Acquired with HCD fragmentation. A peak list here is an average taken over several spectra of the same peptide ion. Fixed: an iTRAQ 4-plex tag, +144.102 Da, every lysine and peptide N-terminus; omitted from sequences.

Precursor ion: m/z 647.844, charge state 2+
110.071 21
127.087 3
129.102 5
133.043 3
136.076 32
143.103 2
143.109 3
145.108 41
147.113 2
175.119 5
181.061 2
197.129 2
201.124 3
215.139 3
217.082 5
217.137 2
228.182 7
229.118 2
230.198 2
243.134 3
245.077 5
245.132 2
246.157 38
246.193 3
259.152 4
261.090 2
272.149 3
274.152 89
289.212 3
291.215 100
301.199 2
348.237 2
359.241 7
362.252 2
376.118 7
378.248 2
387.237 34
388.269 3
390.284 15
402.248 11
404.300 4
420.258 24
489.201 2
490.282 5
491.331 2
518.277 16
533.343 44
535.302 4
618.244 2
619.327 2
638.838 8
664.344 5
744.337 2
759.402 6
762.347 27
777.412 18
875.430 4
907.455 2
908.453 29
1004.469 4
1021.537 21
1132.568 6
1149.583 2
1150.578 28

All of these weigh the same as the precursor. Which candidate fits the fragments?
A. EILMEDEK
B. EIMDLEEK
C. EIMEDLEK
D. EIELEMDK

EIMEDLEK, candidate C. b and y ions that find a matching peak: 10 for A, 10 for B, 12 for C and 6 for D.

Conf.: 99%
Fragment annotation: 291.215 is y(1) +K, 420.258 is y(2) +E, 533.343 is y(3) +L, 777.412 is y(5) +ED, 908.453 is y(6) +M, 1021.537 is y(7) +I, 274.152 is b(1) +E, 387.237 is b(2) +I, 518.277 is b(3) +M, 762.347 is b(5) +ED, 875.430 is b(6) +L, 1004.469 is b(7) +E, 402.248 is y(2)-H2O, 759.402 is y(5)-H2O, 744.337 is b(5)-H2O, 246.157 is a(1), 359.241 is a(2), 490.282 is a(3), 638.838 is parent-H2O^2+, 201.124 is int(DL-CO), 215.139 is int(LE-CO), 217.082 is int(ED-CO), 217.137 is int(IM-CO), 229.118 is int(DL), 243.134 is int(LE), 245.077 is int(ED), 245.132 is int(IM), 261.090 is int(ME), 376.118 is int(MED), 489.201 is int(IMED), 145.108 is whole tag